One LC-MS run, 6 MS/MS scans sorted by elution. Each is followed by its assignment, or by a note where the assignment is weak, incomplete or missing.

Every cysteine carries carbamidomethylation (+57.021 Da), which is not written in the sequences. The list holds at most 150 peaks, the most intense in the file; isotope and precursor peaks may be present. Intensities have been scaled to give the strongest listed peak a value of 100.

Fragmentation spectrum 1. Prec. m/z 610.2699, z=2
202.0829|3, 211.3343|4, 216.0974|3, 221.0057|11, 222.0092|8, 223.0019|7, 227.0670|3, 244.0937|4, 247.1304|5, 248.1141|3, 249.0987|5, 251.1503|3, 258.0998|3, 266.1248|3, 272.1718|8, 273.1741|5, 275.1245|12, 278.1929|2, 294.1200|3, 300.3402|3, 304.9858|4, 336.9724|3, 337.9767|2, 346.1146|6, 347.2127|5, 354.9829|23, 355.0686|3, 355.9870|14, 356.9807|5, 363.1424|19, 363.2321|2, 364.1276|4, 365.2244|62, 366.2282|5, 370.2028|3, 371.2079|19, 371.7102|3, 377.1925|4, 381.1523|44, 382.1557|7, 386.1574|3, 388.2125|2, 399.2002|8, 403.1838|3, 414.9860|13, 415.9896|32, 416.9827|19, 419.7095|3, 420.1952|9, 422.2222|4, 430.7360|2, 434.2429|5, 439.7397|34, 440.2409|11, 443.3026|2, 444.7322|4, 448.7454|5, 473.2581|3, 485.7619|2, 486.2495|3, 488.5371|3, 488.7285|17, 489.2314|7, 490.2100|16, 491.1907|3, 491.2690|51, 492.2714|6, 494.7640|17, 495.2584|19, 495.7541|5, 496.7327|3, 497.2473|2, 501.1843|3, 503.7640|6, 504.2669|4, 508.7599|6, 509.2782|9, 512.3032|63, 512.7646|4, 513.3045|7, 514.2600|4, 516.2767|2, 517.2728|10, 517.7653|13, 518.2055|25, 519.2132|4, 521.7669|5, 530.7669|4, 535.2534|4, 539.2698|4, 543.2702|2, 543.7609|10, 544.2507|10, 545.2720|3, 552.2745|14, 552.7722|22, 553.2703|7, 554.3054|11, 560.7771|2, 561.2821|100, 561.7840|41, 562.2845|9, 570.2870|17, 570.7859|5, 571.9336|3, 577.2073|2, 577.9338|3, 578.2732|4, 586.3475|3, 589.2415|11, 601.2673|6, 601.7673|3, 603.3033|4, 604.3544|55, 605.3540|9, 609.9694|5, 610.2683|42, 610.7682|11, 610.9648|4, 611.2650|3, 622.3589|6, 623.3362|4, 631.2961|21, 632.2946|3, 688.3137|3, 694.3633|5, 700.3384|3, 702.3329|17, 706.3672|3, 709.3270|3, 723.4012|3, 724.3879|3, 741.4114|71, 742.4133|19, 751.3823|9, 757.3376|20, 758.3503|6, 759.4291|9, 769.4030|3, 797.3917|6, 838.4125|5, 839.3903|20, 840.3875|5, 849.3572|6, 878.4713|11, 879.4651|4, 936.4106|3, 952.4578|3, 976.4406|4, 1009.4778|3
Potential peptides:
1) DQHHLGS[Phospho]PSR[Label:13C(6)] (99%)
Precursor neutral mass: 1218.525 Da; Residues the ladder does not order: D1-Q2, P8-R10
Fragment annotation: [(216.0974, "a2"), (227.0670, "b2-NH3"), (244.0937, "b2"), (247.1304, "HH-CO internal"), (251.1503, "HL internal"), (266.1248, "QH internal"), (275.1245, "HH internal"), (347.2127, "y3-H2O"), (363.1424, "b3-H2O"), (364.1276, "b3-NH3"), (365.2244, "y3"), (366.2282, "y3 iso1"), (371.2079, "y7-H3PO4++"), (371.7102, "y7-H3PO4++ iso1"), (381.1523, "b3"), (382.1557, "b3 iso1"), (388.2125, "HHL internal"), (403.1838, "QHH internal"), (420.1952, "y7++"), (434.2429, "y4-H3PO4"), (439.7397, "y8-H3PO4++"), (440.2409, "y8-H3PO4++ iso1"), (488.7285, "y8++"), (489.2314, "y8++ iso1"), (491.2690, "y5-H3PO4"), (492.2714, "y5-H3PO4 iso1"), (501.1843, "b4-NH3"), (503.7640, "y9-H3PO4++"), (504.2669, "y9-H3PO4++ iso1"), (518.2055, "b4"), (519.2132, "b4 iso1"), (543.7609, "y9-H2O++"), (544.2507, "y9-NH3++"), (561.2821, "precursor-H3PO4++"), (561.7840, "precursor-H3PO4++ iso1"), (562.2845, "precursor-H3PO4++ iso2"), (589.2415, "y5"), (601.2673, "precursor-H2O++"), (601.7673, "precursor-H2O++ iso1"), (603.3033, "a5"), (604.3544, "y6-H3PO4"), (605.3540, "y6-H3PO4 iso1"), (610.2683, "precursor++"), (610.7682, "precursor++ iso1"), (611.2650, "precursor++ iso2"), (631.2961, "b5"), (632.2946, "b5 iso1"), (688.3137, "b6"), (702.3329, "y6"), (741.4114, "y7-H3PO4"), (742.4133, "y7-H3PO4 iso1"), (757.3376, "b7-H3PO4"), (839.3903, "y7"), (840.3875, "y7 iso1"), (878.4713, "y8-H3PO4"), (976.4406, "y8")]

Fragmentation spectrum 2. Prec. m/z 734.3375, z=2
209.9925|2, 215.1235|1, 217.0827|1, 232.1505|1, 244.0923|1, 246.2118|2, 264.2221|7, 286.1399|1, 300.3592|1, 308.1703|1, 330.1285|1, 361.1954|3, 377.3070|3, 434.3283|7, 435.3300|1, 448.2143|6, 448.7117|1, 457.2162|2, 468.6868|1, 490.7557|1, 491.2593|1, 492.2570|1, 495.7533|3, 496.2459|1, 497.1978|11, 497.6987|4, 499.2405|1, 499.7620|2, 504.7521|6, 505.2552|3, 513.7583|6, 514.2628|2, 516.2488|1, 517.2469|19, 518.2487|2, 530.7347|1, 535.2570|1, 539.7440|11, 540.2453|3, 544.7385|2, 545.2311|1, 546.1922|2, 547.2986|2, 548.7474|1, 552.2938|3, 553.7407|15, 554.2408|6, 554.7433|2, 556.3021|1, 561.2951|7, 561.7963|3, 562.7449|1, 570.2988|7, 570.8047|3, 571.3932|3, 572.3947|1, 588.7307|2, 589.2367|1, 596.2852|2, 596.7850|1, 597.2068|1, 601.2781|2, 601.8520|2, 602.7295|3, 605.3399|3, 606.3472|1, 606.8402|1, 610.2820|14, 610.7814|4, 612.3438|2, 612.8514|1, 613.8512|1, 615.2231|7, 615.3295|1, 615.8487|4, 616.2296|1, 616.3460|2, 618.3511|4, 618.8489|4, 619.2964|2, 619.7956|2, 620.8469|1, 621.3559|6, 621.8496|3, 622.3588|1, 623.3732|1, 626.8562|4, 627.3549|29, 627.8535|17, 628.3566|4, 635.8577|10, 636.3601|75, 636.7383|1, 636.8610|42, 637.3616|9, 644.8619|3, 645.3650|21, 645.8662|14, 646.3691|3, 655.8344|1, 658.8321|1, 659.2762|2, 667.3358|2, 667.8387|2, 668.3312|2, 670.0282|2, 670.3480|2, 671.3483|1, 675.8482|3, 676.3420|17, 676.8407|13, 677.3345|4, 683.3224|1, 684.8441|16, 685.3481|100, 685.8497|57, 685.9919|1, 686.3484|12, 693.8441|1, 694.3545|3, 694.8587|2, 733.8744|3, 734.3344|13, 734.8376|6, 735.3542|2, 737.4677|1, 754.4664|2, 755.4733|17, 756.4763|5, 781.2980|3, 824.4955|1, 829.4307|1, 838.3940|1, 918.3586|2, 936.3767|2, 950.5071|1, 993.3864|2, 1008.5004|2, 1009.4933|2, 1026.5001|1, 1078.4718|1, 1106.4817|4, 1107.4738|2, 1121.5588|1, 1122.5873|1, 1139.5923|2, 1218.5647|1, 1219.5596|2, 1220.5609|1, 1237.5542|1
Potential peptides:
1) S[Phospho]R[Label:13C(6)]ESS[Phospho]PSHGLLK[Label:2H(4)] (85%)
2) S[Phospho]R[Label:13C(6)]ES[Phospho]SPSHGLLK[Label:2H(4)] (10%)
The peaks do not settle the modification site.
Precursor neutral mass: 1466.660 Da; Residues the ladder does not order: S1-R2, S4-S5, P6-S7
Fragment annotation (best match): [(232.1505, "b2-H3PO4"), (246.2118, "y2-H2O"), (264.2221, "y2"), (308.1703, "HGL internal"), (330.1285, "b2"), (361.1954, "b3-H3PO4"), (377.3070, "y3"), (434.3283, "y4"), (435.3300, "y4 iso1"), (468.6868, "b8-H3PO4++"), (492.2570, "PSHGL internal"), (496.2459, "y9-H2O++"), (497.1978, "b9-H3PO4++"), (497.6987, "b9-H3PO4++ iso1"), (553.7407, "b10-H3PO4++"), (554.2408, "b10-H3PO4++ iso1"), (554.7433, "b10-H3PO4++ iso2"), (571.3932, "y5"), (572.3947, "y5 iso1"), (601.8520, "y11-H3PO4++"), (602.7295, "b10++"), (605.3399, "PSHGLL internal"), (606.3472, "PSHGLL internal iso1"), (610.2820, "b11-H3PO4++"), (610.7814, "b11-H3PO4++ iso1"), (615.2231, "b5-H3PO4"), (616.2296, "b5-H3PO4 iso1"), (659.2762, "b11++"), (685.3481, "precursor-H3PO4++"), (685.8497, "precursor-H3PO4++ iso1"), (686.3484, "precursor-H3PO4++ iso2"), (734.3344, "precursor++"), (734.8376, "precursor++ iso1"), (737.4677, "y7-H2O"), (755.4733, "y7"), (756.4763, "y7 iso1"), (824.4955, "y8-H3PO4"), (936.3767, "b8-H3PO4"), (993.3864, "b9-H3PO4"), (1009.4933, "y9"), (1106.4817, "b10-H3PO4"), (1219.5596, "b11-H3PO4"), (1220.5609, "b11-H3PO4 iso1")]

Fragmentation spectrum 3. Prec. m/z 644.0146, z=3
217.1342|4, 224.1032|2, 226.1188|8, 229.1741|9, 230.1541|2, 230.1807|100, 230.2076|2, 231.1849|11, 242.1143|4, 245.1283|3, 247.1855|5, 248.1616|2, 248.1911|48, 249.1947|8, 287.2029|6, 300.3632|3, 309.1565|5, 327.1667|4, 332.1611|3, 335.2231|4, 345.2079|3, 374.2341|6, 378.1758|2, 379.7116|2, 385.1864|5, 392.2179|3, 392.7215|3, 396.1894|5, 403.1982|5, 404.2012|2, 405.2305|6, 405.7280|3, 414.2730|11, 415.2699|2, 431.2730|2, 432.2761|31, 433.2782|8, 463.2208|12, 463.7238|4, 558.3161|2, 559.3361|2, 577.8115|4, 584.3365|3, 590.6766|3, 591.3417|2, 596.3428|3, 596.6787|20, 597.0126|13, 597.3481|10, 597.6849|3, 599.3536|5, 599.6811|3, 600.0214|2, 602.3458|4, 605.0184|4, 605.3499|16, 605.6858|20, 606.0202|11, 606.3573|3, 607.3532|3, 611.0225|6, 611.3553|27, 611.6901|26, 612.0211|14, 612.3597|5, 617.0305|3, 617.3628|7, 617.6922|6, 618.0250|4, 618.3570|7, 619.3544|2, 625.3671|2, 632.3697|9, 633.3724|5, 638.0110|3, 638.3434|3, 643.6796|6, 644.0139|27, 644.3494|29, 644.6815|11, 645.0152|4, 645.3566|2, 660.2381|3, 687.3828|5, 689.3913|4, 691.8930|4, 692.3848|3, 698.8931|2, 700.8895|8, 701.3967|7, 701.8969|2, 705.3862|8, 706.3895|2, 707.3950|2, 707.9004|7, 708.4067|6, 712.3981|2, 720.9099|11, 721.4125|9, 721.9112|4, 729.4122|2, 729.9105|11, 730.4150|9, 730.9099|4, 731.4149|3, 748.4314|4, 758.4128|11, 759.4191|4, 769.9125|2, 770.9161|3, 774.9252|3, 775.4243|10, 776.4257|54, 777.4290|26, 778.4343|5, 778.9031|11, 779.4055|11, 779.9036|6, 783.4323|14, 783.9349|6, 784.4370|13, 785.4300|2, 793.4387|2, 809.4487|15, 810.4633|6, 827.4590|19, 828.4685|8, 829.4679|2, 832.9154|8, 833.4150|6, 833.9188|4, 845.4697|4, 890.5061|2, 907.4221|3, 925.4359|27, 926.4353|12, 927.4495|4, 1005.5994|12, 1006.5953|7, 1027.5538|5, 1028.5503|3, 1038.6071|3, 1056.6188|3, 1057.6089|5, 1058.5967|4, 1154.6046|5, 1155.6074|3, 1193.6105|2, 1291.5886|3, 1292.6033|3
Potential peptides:
1) SGPK[Label:2H(4)]PFSAPK[Label:2H(4)]PQTS[Phospho]PSPK[Label:2H(4)] (90%)
2) SGPK[Label:2H(4)]PFSAPK[Label:2H(4)]PQT[Phospho]SPSPK[Label:2H(4)] (5%)
The peaks do not settle the modification site.
Precursor neutral mass: 1929.022 Da; Residues the ladder does not order: S1-P3, P5-F6, P9-K10, P11-S14, P17-K18
Fragment annotation (best match): [(217.1342, "PF-CO internal"), (224.1032, "b3-H2O"), (226.1188, "PQ internal"), (230.1807, "y2-H2O"), (231.1849, "y2-H2O iso1"), (242.1143, "b3"), (245.1283, "PF internal"), (248.1911, "y2"), (249.1947, "y2 iso1"), (287.2029, "GPK[Label:2H(4)] internal"), (309.1565, "PQT-H2O internal"), (327.1667, "PQT internal"), (332.1611, "PFS internal"), (335.2231, "y3"), (374.2341, "b4"), (379.7116, "b8-H2O++"), (403.1982, "PFSA internal"), (404.2012, "PFSA internal iso1"), (432.2761, "y4"), (433.2782, "y4 iso1"), (463.2208, "y8++"), (463.7238, "y8++ iso1"), (577.8115, "y10++"), (602.3458, "y6-H3PO4"), (611.3553, "precursor-H3PO4+++"), (611.6901, "precursor-H3PO4+++ iso1"), (612.0211, "precursor-H3PO4+++ iso2"), (612.3597, "precursor-H3PO4+++ iso3"), (618.3570, "b6"), (632.3697, "PK[Label:2H(4)]PFSA internal"), (633.3724, "PK[Label:2H(4)]PFSA internal iso1"), (638.0110, "precursor-H2O+++"), (638.3434, "precursor-H2O+++ iso1"), (644.0139, "precursor+++"), (644.3494, "precursor+++ iso1"), (644.6815, "precursor+++ iso2"), (645.0152, "precursor+++ iso3"), (687.3828, "b7-H2O"), (700.8895, "b14-H3PO4++"), (701.3967, "b14-H3PO4++ iso1"), (701.8969, "b14-H3PO4++ iso2"), (705.3862, "b7"), (706.3895, "b7 iso1"), (729.9105, "y14-H3PO4++"), (730.4150, "y14-H3PO4++ iso1"), (730.9099, "y14-H3PO4++ iso2"), (731.4149, "y14-H3PO4++ iso3"), (748.4314, "a8"), (758.4128, "b8-H2O"), (759.4191, "b8-H2O iso1"), (776.4257, "b8"), (777.4290, "b8 iso1"), (778.4343, "b8 iso2"), (778.9031, "y14++"), (779.4055, "y14++ iso1"), (779.9036, "y14++ iso2"), (827.4590, "y8-H3PO4"), (828.4685, "y8-H3PO4 iso1"), (829.4679, "y8-H3PO4 iso2"), (832.9154, "b16-H2O++"), (833.4150, "b16-H2O++ iso1"), (833.9188, "b16-H2O++ iso2"), (907.4221, "y8-H2O"), (925.4359, "y8"), (926.4353, "y8 iso1"), (1005.5994, "b10"), (1006.5953, "b10 iso1"), (1154.6046, "y10"), (1155.6074, "y10 iso1")]

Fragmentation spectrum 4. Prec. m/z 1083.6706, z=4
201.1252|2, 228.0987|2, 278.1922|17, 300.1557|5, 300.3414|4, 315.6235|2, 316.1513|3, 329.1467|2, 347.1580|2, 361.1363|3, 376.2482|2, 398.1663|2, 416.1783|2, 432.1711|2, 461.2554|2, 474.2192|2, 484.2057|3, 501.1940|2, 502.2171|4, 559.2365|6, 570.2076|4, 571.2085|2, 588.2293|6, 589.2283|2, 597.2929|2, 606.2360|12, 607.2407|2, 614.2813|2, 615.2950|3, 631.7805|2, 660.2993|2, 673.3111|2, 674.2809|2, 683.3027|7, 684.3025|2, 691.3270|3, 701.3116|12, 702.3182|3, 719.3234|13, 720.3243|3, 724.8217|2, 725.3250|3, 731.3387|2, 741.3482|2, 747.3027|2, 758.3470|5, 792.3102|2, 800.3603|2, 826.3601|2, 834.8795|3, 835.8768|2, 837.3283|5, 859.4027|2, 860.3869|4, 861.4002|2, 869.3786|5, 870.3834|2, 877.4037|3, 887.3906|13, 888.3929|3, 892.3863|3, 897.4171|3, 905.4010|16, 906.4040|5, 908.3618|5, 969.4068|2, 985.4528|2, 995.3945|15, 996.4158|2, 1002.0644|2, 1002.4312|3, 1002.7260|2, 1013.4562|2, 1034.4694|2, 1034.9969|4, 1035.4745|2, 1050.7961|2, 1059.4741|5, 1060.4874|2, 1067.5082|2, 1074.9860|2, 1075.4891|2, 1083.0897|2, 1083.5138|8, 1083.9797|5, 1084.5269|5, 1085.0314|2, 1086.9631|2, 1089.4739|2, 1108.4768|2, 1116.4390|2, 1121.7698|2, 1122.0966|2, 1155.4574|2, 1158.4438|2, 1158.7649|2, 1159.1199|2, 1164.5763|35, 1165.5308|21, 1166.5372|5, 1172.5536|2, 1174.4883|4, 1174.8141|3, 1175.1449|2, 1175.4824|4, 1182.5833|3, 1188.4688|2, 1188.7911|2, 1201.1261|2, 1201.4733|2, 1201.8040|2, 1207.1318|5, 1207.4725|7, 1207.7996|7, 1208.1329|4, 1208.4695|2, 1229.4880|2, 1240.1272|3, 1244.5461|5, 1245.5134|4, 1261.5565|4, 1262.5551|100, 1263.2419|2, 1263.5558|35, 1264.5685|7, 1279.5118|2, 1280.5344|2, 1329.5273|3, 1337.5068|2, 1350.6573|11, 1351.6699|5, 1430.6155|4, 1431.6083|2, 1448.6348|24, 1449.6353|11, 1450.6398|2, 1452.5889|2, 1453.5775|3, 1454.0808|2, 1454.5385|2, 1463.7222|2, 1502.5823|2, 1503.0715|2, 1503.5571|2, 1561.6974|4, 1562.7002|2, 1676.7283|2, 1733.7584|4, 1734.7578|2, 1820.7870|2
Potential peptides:
1) GELSDLGAEDGWTMDAEADHS[Phospho]GGS[Phospho]DR[Label:13C(6)]NSMDSVDSCCSLK[Label:2H(4)] (15%)
2) GELSDLGAEDGWT[Phospho]MDAEADHS[Phospho]GGSDR[Label:13C(6)]NSMDSVDSCCSLK[Label:2H(4)] (15%)
3) GELSDLGAEDGWT[Phospho]MDAEADHSGGS[Phospho]DR[Label:13C(6)]NSMDSVDSCCSLK[Label:2H(4)] (10%)
4) GELSDLGAEDGWTMDAEADHSGGS[Phospho]DR[Label:13C(6)]NS[Phospho]MDSVDSCCSLK[Label:2H(4)] (10%)
The peaks do not settle the modification site.
Precursor neutral mass: 4330.653 Da
Fragment annotation (best match): [(300.1557, "b3"), (474.2192, "a5"), (484.2057, "b5-H2O"), (502.2171, "b5"), (597.2929, "b6-H2O"), (615.2950, "b6"), (758.3470, "y6"), (826.3601, "y14-NH3++"), (834.8795, "y14++"), (892.3863, "y15++"), (969.4068, "b10-H2O"), (995.3945, "y17-H2O++"), (1059.4741, "y9"), (1174.4883, "y10"), (1175.4824, "y10 iso1"), (1502.5823, "y27-H3PO4++"), (1503.0715, "y27-H3PO4++ iso1")]

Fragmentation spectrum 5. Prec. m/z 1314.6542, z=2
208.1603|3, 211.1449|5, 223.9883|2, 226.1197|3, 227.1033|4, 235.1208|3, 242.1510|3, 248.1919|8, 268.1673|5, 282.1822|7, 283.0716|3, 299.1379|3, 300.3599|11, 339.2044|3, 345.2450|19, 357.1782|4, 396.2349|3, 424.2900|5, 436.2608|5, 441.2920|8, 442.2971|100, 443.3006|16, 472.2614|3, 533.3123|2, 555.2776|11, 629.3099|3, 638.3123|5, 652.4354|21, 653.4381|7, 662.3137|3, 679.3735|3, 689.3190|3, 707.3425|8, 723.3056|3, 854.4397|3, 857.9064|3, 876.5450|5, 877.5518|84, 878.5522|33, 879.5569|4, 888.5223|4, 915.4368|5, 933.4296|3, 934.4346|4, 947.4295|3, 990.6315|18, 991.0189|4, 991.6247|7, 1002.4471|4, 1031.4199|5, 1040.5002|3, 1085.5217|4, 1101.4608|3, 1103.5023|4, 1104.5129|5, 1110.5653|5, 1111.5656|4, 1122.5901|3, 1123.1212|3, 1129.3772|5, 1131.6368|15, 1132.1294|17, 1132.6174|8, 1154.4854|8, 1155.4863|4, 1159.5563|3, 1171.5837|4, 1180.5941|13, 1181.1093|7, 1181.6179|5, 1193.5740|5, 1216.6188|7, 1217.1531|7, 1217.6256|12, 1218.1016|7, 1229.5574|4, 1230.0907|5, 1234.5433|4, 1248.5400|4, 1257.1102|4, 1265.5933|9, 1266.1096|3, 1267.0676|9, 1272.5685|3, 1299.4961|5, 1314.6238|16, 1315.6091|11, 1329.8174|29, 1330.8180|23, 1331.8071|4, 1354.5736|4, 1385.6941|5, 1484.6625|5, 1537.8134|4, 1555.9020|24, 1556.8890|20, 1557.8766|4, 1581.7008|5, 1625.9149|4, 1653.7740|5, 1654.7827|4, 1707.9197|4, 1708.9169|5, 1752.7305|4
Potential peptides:
1) GIPLAT[Phospho]GDTS[Phospho]PEPELLPGAPLPPPK[Label:2H(4)] (45%)
2) GIPLATGDT[Phospho]S[Phospho]PEPELLPGAPLPPPK[Label:2H(4)] (35%)
3) GIPLAT[Phospho]GDT[Phospho]SPEPELLPGAPLPPPK[Label:2H(4)] (10%)
The peaks do not settle the modification site.
Precursor neutral mass: 2627.294 Da
Fragment annotation (best match): [(211.1449, "IP internal"), (226.1197, "PGA internal"), (227.1033, "PE internal"), (248.1919, "y2"), (268.1673, "b3"), (282.1822, "PLA internal"), (339.2044, "LPGA internal"), (345.2450, "y3"), (424.2900, "y4-H2O"), (436.2608, "PGAPL internal"), (442.2971, "y4"), (443.3006, "y4 iso1"), (533.3123, "PGAPLP internal"), (652.4354, "y6"), (653.4381, "y6 iso1"), (679.3735, "PEPELL internal"), (877.5518, "y9"), (878.5522, "y9 iso1"), (879.5569, "y9 iso2"), (990.6315, "y10"), (1299.4961, "b12"), (1329.8174, "y13"), (1330.8180, "y13 iso1"), (1555.9020, "y15"), (1653.7740, "b16-H3PO4"), (1654.7827, "b16-H3PO4 iso1")]

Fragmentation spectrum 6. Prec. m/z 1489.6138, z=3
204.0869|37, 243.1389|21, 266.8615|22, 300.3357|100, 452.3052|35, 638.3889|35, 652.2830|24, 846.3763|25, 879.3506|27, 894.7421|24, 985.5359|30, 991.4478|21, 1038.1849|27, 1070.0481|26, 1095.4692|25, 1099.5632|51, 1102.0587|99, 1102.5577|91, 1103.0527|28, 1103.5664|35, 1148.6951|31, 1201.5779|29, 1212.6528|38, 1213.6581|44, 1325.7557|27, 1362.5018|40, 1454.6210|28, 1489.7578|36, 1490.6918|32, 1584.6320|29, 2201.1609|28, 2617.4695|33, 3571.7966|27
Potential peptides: none found
Precursor neutral mass: 4465.820 Da

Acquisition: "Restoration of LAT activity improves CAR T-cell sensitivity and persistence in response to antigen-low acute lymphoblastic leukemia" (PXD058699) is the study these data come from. The origin of the sample is Homo sapiens. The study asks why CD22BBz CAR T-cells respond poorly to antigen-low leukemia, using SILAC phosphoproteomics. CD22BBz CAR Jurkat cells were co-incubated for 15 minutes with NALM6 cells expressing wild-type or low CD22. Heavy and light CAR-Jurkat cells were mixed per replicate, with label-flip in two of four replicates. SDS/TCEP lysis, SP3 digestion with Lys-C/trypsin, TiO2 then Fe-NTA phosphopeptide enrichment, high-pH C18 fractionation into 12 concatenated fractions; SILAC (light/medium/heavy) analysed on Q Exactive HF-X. Conditions of this sample: strain: Jurkat (CD22BBz CAR clone) co-incubated with NALM6; material: cells; time: 15 min co-incubation; extract: phosphopeptides (TiO2 and Fe-NTA enrichment); fraction: high pH fraction 11. Peptides were generated by digestion with trypsin. The peptide ions were fragmented by HCD; the mass spectrometer was Q Exactive HF-X.